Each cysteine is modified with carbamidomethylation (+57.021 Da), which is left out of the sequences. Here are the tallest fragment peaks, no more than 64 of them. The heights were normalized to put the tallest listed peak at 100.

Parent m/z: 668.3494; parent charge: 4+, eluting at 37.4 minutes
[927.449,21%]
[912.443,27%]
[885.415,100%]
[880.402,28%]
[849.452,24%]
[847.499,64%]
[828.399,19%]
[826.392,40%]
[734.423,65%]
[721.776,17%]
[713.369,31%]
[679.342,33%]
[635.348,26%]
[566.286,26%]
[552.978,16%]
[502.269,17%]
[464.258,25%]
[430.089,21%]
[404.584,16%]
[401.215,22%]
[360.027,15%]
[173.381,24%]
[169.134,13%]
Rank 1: IEHALAVLPPAGATTTEIGDFYVER
ID confidence: 90%
PTMs: none; Monoisotopic mass: 2669.3701 Da; Error: -0.6 ppm; Share of listed intensity explained: 52%; Backbone bonds with an ion: 7 of 24; Taxon: Ferrimicrobium acidiphilum; Observed mass: 2669.368 Da
Fragment ions:
  566.286 y4+
  713.369 y5+
  828.399 y6+
  885.415 y7+
  912.443 y17++
  635.348 b6+
  734.423 b7+
  847.499 b8+

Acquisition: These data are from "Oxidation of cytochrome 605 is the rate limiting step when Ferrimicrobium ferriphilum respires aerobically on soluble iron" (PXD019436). Organism of origin: Ferrimicrobium acidiphilum DSM 19497. The sample: strain: DSM 19497; material: cells. The protease used was trypsin. For these measurements the instrument was Orbitrap Fusion and fragmentation was done by HCD.